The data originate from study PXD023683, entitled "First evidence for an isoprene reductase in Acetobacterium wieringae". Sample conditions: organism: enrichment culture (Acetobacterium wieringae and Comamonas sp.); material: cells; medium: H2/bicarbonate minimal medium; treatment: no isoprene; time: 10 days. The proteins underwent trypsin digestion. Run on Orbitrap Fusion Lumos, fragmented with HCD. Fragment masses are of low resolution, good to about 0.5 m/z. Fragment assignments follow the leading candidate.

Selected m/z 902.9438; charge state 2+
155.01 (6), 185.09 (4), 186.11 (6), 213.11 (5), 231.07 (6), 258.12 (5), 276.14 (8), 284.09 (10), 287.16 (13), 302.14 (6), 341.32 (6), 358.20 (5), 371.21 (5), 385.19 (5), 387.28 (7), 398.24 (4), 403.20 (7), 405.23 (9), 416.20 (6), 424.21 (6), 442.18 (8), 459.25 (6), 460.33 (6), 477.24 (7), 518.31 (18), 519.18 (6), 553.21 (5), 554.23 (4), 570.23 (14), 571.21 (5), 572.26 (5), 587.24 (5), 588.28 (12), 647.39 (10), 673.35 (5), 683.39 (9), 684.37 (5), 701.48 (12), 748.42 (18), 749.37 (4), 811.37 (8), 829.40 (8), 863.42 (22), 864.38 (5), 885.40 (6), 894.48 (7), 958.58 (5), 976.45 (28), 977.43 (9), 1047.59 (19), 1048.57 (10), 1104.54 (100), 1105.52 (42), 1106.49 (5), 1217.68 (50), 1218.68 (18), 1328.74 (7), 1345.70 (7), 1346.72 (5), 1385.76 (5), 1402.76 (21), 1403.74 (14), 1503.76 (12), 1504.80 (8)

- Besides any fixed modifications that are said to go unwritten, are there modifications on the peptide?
  Nope.

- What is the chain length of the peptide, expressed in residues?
  17 amino acid residues.

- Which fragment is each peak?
  y2 276.14 | y3 405.23 | y4 518.31 | y5 647.39 | y6 748.42 | y7 863.42 | y8 976.45 | y9 1047.59 | y10 1104.54 | y11 1217.68 | y12 1345.70 | y13 1402.76 | y14 1503.76 | b3 302.14 | b4 403.20 | b5 460.33 | b6 588.28 | b7 701.48 | b9 829.40 | y2-H2O 258.12 | y3-H2O 387.28 | y8-H2O 958.58 | y12-NH3 1328.74 | y13-NH3 1385.76 | b2-H2O 155.01 | b3-H2O 284.09 | b4-H2O 385.19 | b5-H2O 442.18 | b6-H2O 570.23 | b7-H2O 683.39 | b9-H2O 811.37 | y4 M+1 519.18 | y6 M+1 749.37 | y7 M+1 864.38 | y8 M+1 977.43 | y9 M+1 1048.57 | y10 M+1 1105.52 | y11 M+1 1218.68 | y12 M+1 1346.72 | y13 M+1 1403.74 | y14 M+1 1504.80

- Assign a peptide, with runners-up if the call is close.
  #1 ATETGQLGALDTELEEK | 0.99

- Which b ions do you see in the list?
  b3, b4, b5, b6, b7 and b9.

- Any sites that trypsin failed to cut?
  No, none.